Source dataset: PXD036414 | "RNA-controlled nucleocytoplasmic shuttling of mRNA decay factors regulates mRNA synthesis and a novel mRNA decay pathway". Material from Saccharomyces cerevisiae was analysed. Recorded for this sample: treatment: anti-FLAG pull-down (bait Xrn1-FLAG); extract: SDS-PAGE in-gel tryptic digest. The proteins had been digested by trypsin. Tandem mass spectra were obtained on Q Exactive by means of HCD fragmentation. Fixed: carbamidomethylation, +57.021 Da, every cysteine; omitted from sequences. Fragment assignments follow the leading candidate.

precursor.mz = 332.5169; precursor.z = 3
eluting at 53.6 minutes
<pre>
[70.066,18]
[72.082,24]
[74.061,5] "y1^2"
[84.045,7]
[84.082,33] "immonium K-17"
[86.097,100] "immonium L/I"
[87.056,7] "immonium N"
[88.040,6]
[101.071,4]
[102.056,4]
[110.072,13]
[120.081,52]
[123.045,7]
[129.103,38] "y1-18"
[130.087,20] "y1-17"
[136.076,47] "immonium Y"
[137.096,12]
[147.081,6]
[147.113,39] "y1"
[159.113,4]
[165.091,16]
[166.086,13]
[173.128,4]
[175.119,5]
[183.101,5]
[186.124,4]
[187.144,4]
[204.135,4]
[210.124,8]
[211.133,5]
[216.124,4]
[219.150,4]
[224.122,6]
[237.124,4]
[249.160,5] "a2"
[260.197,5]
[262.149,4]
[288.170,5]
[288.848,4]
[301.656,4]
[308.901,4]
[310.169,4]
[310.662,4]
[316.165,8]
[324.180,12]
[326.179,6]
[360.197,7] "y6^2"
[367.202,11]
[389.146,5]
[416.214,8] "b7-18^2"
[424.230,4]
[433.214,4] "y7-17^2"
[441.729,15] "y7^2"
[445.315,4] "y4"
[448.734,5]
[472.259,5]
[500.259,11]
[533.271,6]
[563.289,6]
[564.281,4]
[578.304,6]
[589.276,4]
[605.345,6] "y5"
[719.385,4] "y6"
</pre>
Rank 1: LYNCIGKK (98%)
Modifications: only the fixed ones
Matched intensity: 48%
Bonds covered: 5 of 7
Protein match: Bud site selection protein 22 (BUD22, Q04347)
Species: Saccharomyces cerevisiae
Neutral mass: 994.529 Da